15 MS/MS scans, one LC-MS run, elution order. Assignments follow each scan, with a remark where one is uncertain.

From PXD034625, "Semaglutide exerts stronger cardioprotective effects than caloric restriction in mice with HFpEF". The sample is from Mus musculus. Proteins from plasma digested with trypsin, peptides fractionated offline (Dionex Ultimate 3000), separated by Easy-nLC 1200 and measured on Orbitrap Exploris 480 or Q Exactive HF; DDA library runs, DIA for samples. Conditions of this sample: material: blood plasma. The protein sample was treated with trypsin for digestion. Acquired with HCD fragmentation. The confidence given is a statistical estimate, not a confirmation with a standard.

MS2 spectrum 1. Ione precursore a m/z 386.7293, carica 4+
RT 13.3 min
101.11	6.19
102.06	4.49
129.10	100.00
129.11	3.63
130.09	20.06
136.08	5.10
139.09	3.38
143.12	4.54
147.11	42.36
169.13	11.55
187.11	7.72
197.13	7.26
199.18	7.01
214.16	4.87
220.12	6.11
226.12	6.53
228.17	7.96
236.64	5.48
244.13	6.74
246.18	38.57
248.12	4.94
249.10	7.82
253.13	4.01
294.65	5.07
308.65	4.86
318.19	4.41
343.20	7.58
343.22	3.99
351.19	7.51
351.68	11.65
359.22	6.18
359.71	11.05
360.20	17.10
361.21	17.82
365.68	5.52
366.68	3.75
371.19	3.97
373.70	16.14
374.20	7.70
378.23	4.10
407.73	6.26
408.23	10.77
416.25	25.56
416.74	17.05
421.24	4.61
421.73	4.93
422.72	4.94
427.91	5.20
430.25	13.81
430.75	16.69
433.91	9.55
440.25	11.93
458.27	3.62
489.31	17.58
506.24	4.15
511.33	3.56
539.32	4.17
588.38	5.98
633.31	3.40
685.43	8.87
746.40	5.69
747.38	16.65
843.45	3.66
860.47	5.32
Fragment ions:
147.11  y1 +K
246.18  y2 +V
361.21  y3 +D
489.31  y4 +K
588.38  y5 +V
685.43  y6 +P
343.22  y6(2+)
253.13  b4(2+)
633.31  b5 +Q
746.40  b6 +L
373.70  b6(2+)
430.25  b7(2+) +L
129.10  y1-18
130.09  y1-17
228.17  y2-18
343.20  y3-18
236.64  y4-17(2+)
511.33  y9-18(2+)
248.12  b2-18
249.10  b2-17
308.65  b5-17(2+)
421.24  b7-18(2+)
421.73  b7-17(2+)
440.25  int. PVKD
539.32  int. PVKDV
101.11  immonium K
Proposed sequence: QHKE[Dehydrated]QLLPVKDVK (likely, 65%); alternatively none of these (unlikely, 35%)

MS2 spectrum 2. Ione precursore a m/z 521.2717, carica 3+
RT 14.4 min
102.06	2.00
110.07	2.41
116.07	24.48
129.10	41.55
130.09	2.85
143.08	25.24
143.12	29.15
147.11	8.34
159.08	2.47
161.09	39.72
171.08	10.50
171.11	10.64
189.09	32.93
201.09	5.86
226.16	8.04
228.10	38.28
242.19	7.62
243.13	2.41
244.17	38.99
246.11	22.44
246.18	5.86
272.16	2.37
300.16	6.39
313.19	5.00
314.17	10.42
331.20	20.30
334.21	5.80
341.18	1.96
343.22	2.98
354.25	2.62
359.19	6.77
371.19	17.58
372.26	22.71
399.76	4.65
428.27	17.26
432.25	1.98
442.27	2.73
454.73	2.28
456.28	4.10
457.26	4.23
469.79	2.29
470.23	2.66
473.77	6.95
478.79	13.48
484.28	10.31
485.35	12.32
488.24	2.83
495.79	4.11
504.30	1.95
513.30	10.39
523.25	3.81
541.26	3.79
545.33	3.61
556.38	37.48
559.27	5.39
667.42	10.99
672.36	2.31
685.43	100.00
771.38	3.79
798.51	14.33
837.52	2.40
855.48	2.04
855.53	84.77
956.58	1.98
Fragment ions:
147.11  y1 +K
246.18  y2 +V
432.25  y4 +AD
545.33  y5 +I
159.08  b2 +TG
246.11  b3 +S
771.38  b8
129.10  y1-18
130.09  y1-17
228.10  b3-18
Proposed sequence: TGSRPASNM[Oxidation]VIADVK (likely, 80%); alternatively none of these (unlikely, 20%)

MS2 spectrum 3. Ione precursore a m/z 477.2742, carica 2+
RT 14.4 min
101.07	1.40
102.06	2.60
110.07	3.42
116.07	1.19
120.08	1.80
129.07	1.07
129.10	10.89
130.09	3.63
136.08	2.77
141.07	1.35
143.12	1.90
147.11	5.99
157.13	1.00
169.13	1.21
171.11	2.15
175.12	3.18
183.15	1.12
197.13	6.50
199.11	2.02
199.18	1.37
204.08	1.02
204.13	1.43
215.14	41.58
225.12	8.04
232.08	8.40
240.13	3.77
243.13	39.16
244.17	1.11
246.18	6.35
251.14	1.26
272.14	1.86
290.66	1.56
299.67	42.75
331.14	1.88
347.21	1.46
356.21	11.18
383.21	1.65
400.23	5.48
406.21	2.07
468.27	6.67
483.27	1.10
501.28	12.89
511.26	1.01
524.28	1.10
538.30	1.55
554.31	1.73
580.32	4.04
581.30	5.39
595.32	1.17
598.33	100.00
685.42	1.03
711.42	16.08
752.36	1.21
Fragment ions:
175.12  y1 +R
272.14  y2 +D[Dehydrated]
400.23  y3 +K
501.28  y4 +T
251.14  y4(2+)
598.33  y5 +P
299.67  y5(2+)
711.42  y6 +L
243.13  b2 +EL
383.21  y3-17
483.27  y4-18
580.32  y5-18
581.30  y5-17
290.66  y5-18(2+)
347.21  y6-18(2+)
225.12  b2-18
102.06  a1
215.14  a2
468.27  precursor-18(2+)
171.11  int. PT-28
199.11  int. PT
Proposed sequence: ELLPTKD[Dehydrated]R (probable, 90%)

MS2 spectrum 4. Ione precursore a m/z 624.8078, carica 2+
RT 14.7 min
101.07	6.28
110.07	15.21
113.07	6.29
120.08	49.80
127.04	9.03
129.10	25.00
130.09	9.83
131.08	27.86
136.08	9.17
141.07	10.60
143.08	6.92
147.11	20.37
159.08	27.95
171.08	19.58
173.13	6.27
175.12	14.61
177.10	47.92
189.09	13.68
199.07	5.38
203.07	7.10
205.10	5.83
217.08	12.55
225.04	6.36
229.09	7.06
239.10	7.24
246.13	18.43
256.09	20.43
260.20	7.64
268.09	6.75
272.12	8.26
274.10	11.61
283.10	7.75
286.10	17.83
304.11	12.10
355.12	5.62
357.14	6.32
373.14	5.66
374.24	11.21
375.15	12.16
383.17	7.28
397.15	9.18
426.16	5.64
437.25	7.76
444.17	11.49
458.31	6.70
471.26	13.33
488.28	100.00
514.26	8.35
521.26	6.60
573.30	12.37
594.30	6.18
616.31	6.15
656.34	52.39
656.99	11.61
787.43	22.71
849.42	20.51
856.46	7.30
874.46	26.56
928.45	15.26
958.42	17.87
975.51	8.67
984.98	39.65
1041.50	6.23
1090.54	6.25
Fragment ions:
147.11  y1 +K
787.43  y7
874.46  y8 +S
975.51  y9 +T
1090.54  y10 +D
159.08  b2 +GT
274.10  b3 +D
375.15  b4 +T
129.10  y1-18
130.09  y1-17
856.46  y8-18
141.07  b2-18
256.09  b3-18
357.14  b4-18
444.17  b5-18
131.08  a2
286.10  int. DTS-18
304.11  int. DTS
Proposed sequence: GTDTSNKS[Dehydrated]EISK (unlikely, 15%); alternatively GTDTSNKSEIS[Dehydrated]K (unlikely, 10%); alternatively GTDTSNKSE[Dehydrated]ISK (unlikely, 10%); alternatively none of these (likely, 65%)

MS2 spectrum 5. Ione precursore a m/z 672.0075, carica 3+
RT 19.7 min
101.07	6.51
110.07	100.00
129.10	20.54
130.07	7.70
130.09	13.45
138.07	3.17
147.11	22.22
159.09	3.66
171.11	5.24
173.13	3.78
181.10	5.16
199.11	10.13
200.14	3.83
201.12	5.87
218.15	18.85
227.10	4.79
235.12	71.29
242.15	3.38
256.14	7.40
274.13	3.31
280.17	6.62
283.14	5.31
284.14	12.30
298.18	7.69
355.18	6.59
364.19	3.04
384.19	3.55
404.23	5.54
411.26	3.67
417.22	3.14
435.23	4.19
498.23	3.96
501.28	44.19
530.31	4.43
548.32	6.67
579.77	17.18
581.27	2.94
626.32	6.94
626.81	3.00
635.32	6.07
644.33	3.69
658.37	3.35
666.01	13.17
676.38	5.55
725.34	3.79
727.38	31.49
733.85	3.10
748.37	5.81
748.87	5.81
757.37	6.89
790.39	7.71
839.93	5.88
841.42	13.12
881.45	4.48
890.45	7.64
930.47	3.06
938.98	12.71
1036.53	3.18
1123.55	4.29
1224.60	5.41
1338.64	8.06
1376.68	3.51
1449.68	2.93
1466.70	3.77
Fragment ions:
147.11  y1 +K
218.15  y2 +A
404.23  y3 +W
501.28  y4 +P
727.38  y6 +PE
364.19  y6(2+)
841.42  y7 +N
1123.55  y10 +D[Dehydrated]GK
1224.60  y11 +T
1338.64  y12 +N
1466.70  y13 +Q
733.85  y13(2+)
790.39  y14(2+) +L
839.93  y15(2+) +V
890.45  y16(2+) +T
938.98  y17(2+) +P
626.32  y17(3+)
235.12  b2 +HP
435.23  b4 +TV
548.32  b5 +L
676.38  b6 +Q
644.33  b12(2+)
757.37  b14(2+) +PE
129.10  y1-18
130.09  y1-17
200.14  y2-18
201.12  y2-17
1449.68  y13-17
725.34  y13-17(2+)
881.45  y16-18(2+)
930.47  y17-17(2+)
417.22  b4-18
530.31  b5-18
658.37  b6-18
635.32  b12-18(2+)
748.37  b14-18(2+)
748.87  b14-17(2+)
666.01  precursor-18(3+)
171.11  int. PT-28
181.10  int. PT-18
199.11  int. PT
227.10  int. PE
242.15  int. LQ
256.14  int. PW-28
280.17  int. PTV-18
283.14  int. D[Dehydrated]GK
284.14  int. PW
298.18  int. PTV
355.18  int. PWA
384.19  int. TD[Dehydrated]GK
411.26  int. PTVL
581.27  int. PEPWA
101.07  immonium Q
110.07  immonium H
159.09  immonium W
Proposed sequence: HPTVLQNTD[Dehydrated]GKNPEPWAK (likely, 80%); alternatively HPTVLQNT[Dehydrated]DGKNPEPWAK (unlikely, 5%)

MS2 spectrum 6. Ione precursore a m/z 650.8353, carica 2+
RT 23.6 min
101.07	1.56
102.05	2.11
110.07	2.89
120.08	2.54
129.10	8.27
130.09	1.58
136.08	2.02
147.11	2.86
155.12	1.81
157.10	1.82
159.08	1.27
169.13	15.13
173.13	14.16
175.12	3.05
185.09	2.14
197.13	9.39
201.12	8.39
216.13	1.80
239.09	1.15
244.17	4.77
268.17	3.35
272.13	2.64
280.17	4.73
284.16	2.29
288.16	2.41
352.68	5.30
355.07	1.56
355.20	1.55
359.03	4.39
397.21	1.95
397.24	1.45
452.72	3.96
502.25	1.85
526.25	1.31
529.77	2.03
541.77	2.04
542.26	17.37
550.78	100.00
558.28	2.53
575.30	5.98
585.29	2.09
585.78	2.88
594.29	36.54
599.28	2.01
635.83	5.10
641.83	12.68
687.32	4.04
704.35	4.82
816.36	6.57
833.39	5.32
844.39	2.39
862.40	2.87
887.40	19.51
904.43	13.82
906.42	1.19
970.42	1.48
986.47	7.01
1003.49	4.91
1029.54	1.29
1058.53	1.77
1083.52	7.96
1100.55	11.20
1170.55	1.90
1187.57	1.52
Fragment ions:
175.12  y1 +R
272.13  y2 +D[Dehydrated]
575.30  y4 +FR
704.35  y5 +E
352.68  y5(2+)
833.39  y6 +E
904.43  y7 +A
452.72  y7(2+)
1003.49  y8 +V
502.25  y8(2+)
1100.55  y9 +P
550.78  y9(2+)
1187.57  y10 +S
594.29  y10(2+)
201.12  b2 +LS
397.24  b4 +PV
1029.54  b9
558.28  y4-17
687.32  y5-17
816.36  y6-17
887.40  y7-17
986.47  y8-17
1083.52  y9-17
541.77  y9-18(2+)
542.26  y9-17(2+)
1170.55  y10-17
585.29  y10-18(2+)
585.78  y10-17(2+)
280.17  b3-18
173.13  a2
641.83  precursor-18(2+)
157.10  int. SP-28
169.13  int. PV-28
185.09  int. SP
197.13  int. PV
268.17  int. PVA
284.16  int. SPV
355.20  int. SPVA
397.21  int. PVAE
526.25  int. PVAEE
102.05  immonium E
120.08  immonium F
Proposed sequence: LSPVAEEFRD[Dehydrated]R (probable, 90%)

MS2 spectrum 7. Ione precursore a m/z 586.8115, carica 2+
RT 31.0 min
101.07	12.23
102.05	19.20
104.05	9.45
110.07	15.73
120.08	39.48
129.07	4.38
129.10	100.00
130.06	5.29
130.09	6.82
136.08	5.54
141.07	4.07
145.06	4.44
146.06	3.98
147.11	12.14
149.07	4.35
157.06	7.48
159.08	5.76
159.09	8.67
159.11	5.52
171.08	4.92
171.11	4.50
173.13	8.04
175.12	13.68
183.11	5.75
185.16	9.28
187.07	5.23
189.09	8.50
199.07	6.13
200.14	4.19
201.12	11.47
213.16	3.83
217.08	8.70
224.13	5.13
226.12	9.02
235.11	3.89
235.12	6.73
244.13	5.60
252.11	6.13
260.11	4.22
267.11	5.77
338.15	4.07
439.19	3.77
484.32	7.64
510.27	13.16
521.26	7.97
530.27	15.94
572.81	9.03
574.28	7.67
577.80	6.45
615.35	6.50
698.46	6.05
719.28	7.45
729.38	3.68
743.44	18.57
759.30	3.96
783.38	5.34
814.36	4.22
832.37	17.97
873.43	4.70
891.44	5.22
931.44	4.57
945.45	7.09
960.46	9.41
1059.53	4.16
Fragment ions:
147.11  y1 +K
873.43  y8
960.46  y9 +S
213.16  b2 +VL
729.38  b7
129.10  y1-18
130.09  y1-17
185.16  a2
577.80  precursor-18(2+)
102.05  immonium E
Proposed sequence: VLSGEDKSN[Ammonia-loss]IK (unlikely, 35%); alternatively none of these (likely, 65%)

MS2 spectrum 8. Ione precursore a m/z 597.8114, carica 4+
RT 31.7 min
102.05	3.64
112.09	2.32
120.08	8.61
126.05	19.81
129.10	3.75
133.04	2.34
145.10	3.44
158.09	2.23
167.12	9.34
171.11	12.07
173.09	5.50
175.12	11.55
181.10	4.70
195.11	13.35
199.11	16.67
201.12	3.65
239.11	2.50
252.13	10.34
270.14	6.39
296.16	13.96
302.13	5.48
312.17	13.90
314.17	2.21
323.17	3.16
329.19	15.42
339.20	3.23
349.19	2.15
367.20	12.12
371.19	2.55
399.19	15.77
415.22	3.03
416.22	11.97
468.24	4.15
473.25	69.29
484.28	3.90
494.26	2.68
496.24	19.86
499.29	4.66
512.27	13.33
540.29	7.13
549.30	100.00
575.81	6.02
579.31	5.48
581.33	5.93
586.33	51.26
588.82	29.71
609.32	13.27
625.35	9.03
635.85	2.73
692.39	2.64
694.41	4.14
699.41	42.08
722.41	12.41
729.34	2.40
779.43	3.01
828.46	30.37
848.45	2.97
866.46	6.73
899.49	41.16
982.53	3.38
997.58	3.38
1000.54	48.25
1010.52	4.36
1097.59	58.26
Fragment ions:
997.58  y9
499.29  y9(2+)
579.31  y10(2+) +C[Carbamidomethyl]
635.85  y11(2+) +L
692.39  y12(2+) +L
729.34  b6
129.10  y1-18
339.20  b3-18
468.24  b4-17
201.12  a2
102.05  immonium E
112.09  immonium R-17
120.08  immonium F
133.04  immonium C(cam)
Proposed sequence: N[Deamidated]LKQEDFELLC[Carbamidomethyl]PDGTRKPVK (possible, 45%); alternatively NLKQ[Deamidated]EDFELLC[Carbamidomethyl]PDGTRKPVK (unlikely, 15%); alternatively none of these (possible, 40%)

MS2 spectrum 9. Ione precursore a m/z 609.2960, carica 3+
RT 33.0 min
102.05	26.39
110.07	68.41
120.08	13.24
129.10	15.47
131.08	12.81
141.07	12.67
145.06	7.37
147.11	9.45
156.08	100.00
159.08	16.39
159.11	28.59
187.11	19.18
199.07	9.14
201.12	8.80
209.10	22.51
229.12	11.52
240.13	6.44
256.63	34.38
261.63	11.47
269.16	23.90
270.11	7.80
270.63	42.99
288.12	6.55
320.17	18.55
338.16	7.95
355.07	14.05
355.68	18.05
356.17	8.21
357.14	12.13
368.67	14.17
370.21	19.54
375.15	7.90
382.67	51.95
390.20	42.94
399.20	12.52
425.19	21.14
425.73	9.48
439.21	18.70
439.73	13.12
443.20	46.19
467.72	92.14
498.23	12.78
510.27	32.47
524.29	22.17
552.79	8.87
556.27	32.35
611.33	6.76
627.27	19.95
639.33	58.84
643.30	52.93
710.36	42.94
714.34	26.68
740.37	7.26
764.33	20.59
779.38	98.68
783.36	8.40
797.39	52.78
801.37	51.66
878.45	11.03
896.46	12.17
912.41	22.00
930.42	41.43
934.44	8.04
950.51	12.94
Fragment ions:
156.08  y1 +H
269.16  y2 +L
370.21  y3 +T
556.27  y5 +GE
643.30  y6 +S
714.34  y7 +A
801.37  y8 +S
930.42  y9 +E
209.10  b2 +HA
356.17  b3 +F
443.20  b4 +S
270.63  b5(2+) +P
639.33  b6 +V
320.17  b6(2+)
710.36  b7 +A
355.68  b7(2+)
797.39  b8 +S
399.20  b8(2+)
896.46  b9 +V
783.36  y8-18
912.41  y9-18
338.16  b3-18
425.19  b4-18
261.63  b5-18(2+)
779.38  b8-18
390.20  b8-18(2+)
878.45  b9-18
439.73  b9-18(2+)
611.33  a6
131.08  int. AS-28
141.07  int. AS-18
145.06  int. SG
159.08  int. AS
159.11  int. SV-28
187.11  int. SV
201.12  int. VE-28
229.12  int. VE
270.11  int. ESA-18
288.12  int. ESA
375.15  int. ESAS
102.05  immonium E
110.07  immonium H
120.08  immonium F
Proposed sequence: HAFSPVASVESASGETLH (confident, 99%)

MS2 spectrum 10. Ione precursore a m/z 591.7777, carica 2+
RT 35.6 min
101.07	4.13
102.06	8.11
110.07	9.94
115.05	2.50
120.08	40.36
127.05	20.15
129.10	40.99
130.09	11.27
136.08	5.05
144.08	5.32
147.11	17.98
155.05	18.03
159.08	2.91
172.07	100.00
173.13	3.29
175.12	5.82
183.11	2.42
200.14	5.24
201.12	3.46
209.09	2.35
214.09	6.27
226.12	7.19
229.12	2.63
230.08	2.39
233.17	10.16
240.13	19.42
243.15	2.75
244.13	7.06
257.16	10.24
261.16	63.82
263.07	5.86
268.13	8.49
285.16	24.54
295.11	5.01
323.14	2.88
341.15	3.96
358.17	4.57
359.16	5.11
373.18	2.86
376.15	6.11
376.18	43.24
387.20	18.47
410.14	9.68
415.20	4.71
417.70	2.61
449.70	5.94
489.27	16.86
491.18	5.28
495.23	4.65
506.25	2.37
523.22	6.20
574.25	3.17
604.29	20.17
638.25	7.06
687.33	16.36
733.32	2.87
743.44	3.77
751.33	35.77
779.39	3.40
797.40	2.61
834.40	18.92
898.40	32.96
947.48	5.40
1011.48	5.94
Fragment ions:
147.11  y1 +K
261.16  y2 +N
376.18  y3 +N[Deamidated]
489.27  y4 +I
604.29  y5 +D
751.33  y6 +M[Oxidation]
898.40  y7 +F
449.70  y7(2+)
1011.48  y8 +L
506.25  y8(2+)
172.07  b2 +GN
285.16  b3 +L
129.10  y1-18
130.09  y1-17
243.15  y2-18
244.13  y2-17
358.17  y3-18
359.16  y3-17
687.33  y6-64
733.32  y6-18
834.40  y7-64
417.70  y7-64(2+)
947.48  y8-64
155.05  b2-17
268.13  b3-17
415.20  b4-17
144.08  a2
257.16  a3
201.12  int. DI-28
229.12  int. DI
230.08  int. N[Deamidated]N
263.07  int. M[Oxidation]D
295.11  int. FM[Oxidation]
376.15  int. M[Oxidation]DI
410.14  int. FM[Oxidation]D
491.18  int. M[Oxidation]DIN[Deamidated]
523.22  int. LFM[Oxidation]D
120.08  immonium F
Proposed sequence: GNLFM[Oxidation]DIN[Deamidated]NK (confident, 99%)

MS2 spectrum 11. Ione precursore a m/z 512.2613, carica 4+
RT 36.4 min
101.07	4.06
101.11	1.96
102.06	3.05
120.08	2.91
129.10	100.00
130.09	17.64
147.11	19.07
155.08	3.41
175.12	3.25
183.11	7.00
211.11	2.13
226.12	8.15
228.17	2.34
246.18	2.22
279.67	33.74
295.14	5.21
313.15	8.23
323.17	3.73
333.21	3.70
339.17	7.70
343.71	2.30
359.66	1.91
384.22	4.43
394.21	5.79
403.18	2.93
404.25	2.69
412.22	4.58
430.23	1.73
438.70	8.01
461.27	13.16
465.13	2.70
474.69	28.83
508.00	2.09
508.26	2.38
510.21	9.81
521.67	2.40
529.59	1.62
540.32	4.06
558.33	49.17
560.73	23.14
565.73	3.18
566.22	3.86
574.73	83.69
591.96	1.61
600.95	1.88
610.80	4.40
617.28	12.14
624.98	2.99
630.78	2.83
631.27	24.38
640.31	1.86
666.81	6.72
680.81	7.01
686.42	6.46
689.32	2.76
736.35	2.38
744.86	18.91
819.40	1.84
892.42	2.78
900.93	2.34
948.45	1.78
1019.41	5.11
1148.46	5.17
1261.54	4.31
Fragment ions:
147.11  y1 +K
246.18  y2 +V
333.21  y3 +S
404.25  y4 +A
461.27  y5 +G
558.33  y6 +P
279.67  y6(2+)
686.42  y7 +K
343.71  y7(2+)
1148.46  b10
1261.54  b11 +L
744.86  b13(2+) +VK
900.93  b17(2+)
129.10  y1-18
130.09  y1-17
228.17  y2-18
540.32  y6-18
211.11  b2-17
339.17  b3-17
736.35  b13-17(2+)
892.42  b17-17(2+)
101.07  a1
508.00  precursor-17(4+)
226.12  int. PGA
313.15  int. PGAS
412.22  int. PGASV
101.11  immonium K
508.26  precursor-17(4+) isotope
Proposed sequence: QVQLQQSGPELVKPGASVK + an iron(III) ion in place of three protons (+52.911 Da) (site open) (probable, 90%)

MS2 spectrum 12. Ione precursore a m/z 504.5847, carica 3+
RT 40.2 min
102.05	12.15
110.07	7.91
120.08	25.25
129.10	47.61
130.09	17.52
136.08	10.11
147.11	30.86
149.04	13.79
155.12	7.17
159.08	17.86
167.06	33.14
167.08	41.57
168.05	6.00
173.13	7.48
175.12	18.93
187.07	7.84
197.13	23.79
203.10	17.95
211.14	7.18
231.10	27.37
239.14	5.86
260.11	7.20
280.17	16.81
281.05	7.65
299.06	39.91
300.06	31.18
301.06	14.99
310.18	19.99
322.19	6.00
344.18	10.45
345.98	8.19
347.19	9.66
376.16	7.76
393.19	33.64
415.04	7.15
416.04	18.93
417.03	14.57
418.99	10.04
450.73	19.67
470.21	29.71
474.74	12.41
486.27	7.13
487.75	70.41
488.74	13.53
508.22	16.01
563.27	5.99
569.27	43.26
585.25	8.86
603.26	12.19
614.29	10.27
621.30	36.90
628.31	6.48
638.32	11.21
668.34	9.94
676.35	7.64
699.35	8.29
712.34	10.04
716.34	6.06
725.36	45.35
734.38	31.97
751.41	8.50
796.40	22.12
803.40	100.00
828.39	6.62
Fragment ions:
147.11  y1 +K
310.18  y2 +Y
470.21  y3 +C[Carbamidomethyl]
569.27  y4 +V
668.34  y5 +V
725.36  y6 +G
796.40  y7 +A
231.10  b2 +TE
344.18  b3 +L
603.26  b6 +SN[Deamidated]G
716.34  b7 +L
129.10  y1-18
130.09  y1-17
585.25  b6-18
203.10  a2
102.05  immonium E
136.08  immonium Y
Proposed sequence: TELSN[Deamidated]GLAGVVC[Carbamidomethyl]YK (probable, 95%)

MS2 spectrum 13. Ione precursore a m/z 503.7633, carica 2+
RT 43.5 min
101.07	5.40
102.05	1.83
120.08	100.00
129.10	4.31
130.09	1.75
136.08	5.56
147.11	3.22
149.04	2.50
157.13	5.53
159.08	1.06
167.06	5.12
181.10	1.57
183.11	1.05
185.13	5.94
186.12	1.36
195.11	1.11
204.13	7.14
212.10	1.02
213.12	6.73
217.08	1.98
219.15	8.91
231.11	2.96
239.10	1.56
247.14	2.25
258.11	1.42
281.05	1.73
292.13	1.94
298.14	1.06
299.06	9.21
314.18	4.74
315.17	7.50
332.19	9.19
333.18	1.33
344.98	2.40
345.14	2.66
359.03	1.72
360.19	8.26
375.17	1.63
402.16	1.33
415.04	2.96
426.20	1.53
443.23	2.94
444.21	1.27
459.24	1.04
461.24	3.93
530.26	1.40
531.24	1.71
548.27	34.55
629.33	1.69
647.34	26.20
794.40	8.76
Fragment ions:
147.11  y1 +K
204.13  y2 +G
332.19  y3 +Q
461.24  y4 +E
548.27  y5 +S
647.34  y6 +V
794.40  y7 +F
213.12  b2 +[Formyl]-AL
360.19  b3 +F
129.10  y1-18
130.09  y1-17
186.12  y2-18
314.18  y3-18
315.17  y3-17
443.23  y4-18
444.21  y4-17
530.26  y5-18
531.24  y5-17
629.33  y6-18
195.11  b2-18
185.13  a2
217.08  int. SE
219.15  int. FV-28
247.14  int. FV
258.11  int. EQ
345.14  int. SEQ
402.16  int. SEQG
101.07  immonium Q
102.05  immonium E
120.08  immonium F
Proposed sequence: [Formyl]-ALFVSEQGK (probable, 90%)

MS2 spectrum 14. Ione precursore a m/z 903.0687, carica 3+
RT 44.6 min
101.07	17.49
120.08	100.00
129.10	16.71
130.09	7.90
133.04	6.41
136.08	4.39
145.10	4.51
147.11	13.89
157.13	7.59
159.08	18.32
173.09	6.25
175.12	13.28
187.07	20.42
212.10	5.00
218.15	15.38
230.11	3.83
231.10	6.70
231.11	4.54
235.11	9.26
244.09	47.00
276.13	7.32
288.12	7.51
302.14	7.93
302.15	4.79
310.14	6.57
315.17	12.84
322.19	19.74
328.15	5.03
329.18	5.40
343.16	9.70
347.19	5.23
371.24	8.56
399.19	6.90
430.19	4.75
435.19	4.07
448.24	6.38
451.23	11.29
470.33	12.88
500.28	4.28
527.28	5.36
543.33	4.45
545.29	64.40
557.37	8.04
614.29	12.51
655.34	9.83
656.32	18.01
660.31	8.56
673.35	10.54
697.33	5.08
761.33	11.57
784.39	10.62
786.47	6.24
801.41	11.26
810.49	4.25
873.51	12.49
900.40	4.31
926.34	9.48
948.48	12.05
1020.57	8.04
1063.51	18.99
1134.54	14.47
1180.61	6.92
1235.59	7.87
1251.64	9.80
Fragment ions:
147.11  y1 +K
470.33  y4 +PLL
557.37  y5 +S
786.47  y7 +TQ
873.51  y8 +S
1020.57  y9 +F
1180.61  y10 +C[Carbamidomethyl]
1251.64  y11 +A
371.24  b3 +TLR
500.28  b4 +E
660.31  b5 +C[Carbamidomethyl]
926.34  b7 +C[Trioxidation]D
129.10  y1-18
130.09  y1-17
302.14  int. DSV
430.19  int. QDSV
101.07  immonium Q
120.08  immonium F
133.04  immonium C(cam)
Proposed sequence: TLREC[Carbamidomethyl]C[Trioxidation]DTQDSVAC[Carbamidomethyl]FSTQSPLLK (probable, 85%); alternatively none of these (unlikely, 15%)

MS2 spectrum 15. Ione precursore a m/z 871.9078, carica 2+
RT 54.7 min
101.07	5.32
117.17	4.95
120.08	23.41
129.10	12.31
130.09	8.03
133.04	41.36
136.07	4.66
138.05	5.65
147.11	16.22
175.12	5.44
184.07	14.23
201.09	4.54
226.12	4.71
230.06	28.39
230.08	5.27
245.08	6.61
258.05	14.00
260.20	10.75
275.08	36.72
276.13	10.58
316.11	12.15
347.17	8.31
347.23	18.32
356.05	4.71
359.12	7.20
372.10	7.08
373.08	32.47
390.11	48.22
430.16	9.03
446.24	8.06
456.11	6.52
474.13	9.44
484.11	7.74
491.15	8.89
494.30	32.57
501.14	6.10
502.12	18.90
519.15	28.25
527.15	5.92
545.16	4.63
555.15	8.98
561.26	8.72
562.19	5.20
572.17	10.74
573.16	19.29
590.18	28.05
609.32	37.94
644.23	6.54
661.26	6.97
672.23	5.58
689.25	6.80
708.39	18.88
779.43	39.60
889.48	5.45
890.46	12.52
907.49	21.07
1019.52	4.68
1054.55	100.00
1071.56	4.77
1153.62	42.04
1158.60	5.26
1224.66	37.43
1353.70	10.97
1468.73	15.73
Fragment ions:
147.11  y1 +K
260.20  y2 +L
347.23  y3 +S
494.30  y4 +F
609.32  y5 +D
708.39  y6 +V
779.43  y7 +A
907.49  y8 +Q
1054.55  y9 +F
1153.62  y10 +V
1224.66  y11 +A
1353.70  y12 +E
1468.73  y13 +D
275.08  b2 +C[Carbamidomethyl]N
390.11  b3 +D
519.15  b4 +E
590.18  b5 +A
689.25  b6 +V
129.10  y1-18
130.09  y1-17
889.48  y8-18
890.46  y8-17
258.05  b2-17
372.10  b3-18
373.08  b3-17
501.14  b4-18
502.12  b4-17
572.17  b5-18
573.16  b5-17
672.23  b6-17
133.04  a1
491.15  a4
562.19  a5
661.26  a6
201.09  int. EA
230.08  int. ND
245.08  int. DE
276.13  int. FQ
316.11  int. DEA
347.17  int. FQA
359.12  int. NDE
430.16  int. NDEA
446.24  int. AVFQ
101.07  immonium Q
120.08  immonium F
Proposed sequence: C[Carbamidomethyl]NDEAVFQAVDFSLK (confident, 99%)